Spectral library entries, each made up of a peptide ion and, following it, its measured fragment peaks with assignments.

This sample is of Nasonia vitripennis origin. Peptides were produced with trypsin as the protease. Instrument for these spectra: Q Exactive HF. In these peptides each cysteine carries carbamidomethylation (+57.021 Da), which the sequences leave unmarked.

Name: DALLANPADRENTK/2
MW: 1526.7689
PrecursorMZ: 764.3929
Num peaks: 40
129.102 13 y1-H2O
130.085 4 y1-NH3
147.112 7 y1
159.076 7 a2
185.128 6 internal AL
187.071 33 b2
248.159 10 y2
255.134 7
272.159 8 a3
298.211 5 internal ALL
299.170 5 internal LAN
300.155 100 b3
362.201 5 y3
371.191 10
413.239 29 b4
456.280 6 a5
465.732 5 y8(2+)
484.276 17 b5
522.755 6 y9(2+)
553.297 6
558.272 8 y10(2+)
598.317 7 b6
614.817 19 y11(2+)
647.347 21 y5
671.355 9 y12(2+)
706.876 7 y13(2+)
755.885 10 p-NH3(2+)
802.370 6
833.410 5 y7
845.384 5
912.441 9
913.440 11 y8-NH3
930.463 84 y8
1027.481 11 y9-NH3
1044.503 53 y9
1098.508 10 y10-NH3
1115.541 64 y10
1166.580 5 b11
1228.629 17 y11
1280.626 7 b12
Chance of being right: 99%

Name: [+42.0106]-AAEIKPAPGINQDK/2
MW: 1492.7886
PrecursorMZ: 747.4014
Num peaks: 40
110.072 6
129.102 56 y1-H2O
130.086 11 y1-NH3
136.076 6
143.118 7 internal GI-CO
147.112 21 y1
171.113 8 internal GI
175.118 8
185.092 26 b2
193.108 6
201.087 30 internal AE
218.149 11
242.186 16 internal IK
269.104 6
286.139 12 a3
314.134 100 b3
334.194 7
399.224 7 a4
427.219 16 b4
504.244 16 y4
529.334 14
534.295 12 y10(2+)
564.781 7
597.288 12
708.312 6
730.398 6
732.337 15
738.897 25
739.395 42
749.060 7
771.396 38 y7
793.388 8
821.392 6
831.404 9
842.434 6 y8
922.467 7 y9-NH3
939.487 88 y9
949.454 14
1067.582 19 y10
1225.637 6
Chance of being right: 99%

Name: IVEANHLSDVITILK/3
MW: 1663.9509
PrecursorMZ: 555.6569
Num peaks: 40
120.081 33
129.102 17 y1-H2O
130.086 17 y1-NH3
147.113 27 y1
185.164 100 a2
196.144 12
197.128 17
213.159 30 b2
214.154 11
242.149 17
260.196 16 y2
445.273 10
474.326 10 y4
487.284 10
558.342 24
570.277 34
619.814 13
629.398 24
658.307 10
691.383 11
692.380 15
700.432 27
711.856 11
717.900 15 y13-H2O(2+)
718.399 16 y13-NH3(2+)
722.415 14
726.904 20 y13(2+)
727.410 24 y13(2+)+i
737.344 10
776.437 16 y14(2+)
786.440 10
791.443 11
834.305 19
848.387 11
851.341 13
866.400 11
888.534 22 y8
995.531 10
1000.540 11
1001.622 12 y9
Chance of being right: 99%